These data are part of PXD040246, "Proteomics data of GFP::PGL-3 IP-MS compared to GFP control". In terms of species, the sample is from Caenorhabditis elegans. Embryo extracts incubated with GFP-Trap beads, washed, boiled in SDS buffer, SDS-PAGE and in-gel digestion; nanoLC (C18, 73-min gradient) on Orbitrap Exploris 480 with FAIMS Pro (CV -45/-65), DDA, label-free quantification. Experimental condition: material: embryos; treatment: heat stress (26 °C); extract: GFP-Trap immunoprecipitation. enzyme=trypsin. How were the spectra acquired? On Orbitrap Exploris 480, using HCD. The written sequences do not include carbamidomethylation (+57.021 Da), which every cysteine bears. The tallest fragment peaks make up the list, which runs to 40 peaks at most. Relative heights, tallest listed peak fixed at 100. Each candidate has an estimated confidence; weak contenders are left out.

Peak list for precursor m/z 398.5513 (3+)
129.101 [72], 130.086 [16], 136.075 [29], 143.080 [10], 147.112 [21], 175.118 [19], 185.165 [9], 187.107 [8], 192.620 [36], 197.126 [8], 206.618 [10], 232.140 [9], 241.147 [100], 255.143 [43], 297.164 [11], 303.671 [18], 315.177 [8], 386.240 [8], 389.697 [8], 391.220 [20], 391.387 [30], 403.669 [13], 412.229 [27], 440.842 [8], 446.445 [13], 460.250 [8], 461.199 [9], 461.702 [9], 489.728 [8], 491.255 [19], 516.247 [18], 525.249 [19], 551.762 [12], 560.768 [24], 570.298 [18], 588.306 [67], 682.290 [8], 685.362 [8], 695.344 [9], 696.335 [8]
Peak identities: y1 = 175.118, b4^2 = 206.618, b5^2 = 255.143, b3-H2O = 297.164, b6^2 = 303.671, b3 = 315.177, b4 = 412.229, y4 = 491.255, y5-H2O = 570.298, y5 = 588.306, y6 = 685.362
Possible peptides:
- TGRPPPPSTQR, probability 99%
PTMs: none | Molecular formula: C50H84N18O16 | Calculated monoisotopic mass: 1192.6313 Da | Precursor neutral mass: 1192.632 Da | Residues the ladder does not order: T1-R3, S8-Q10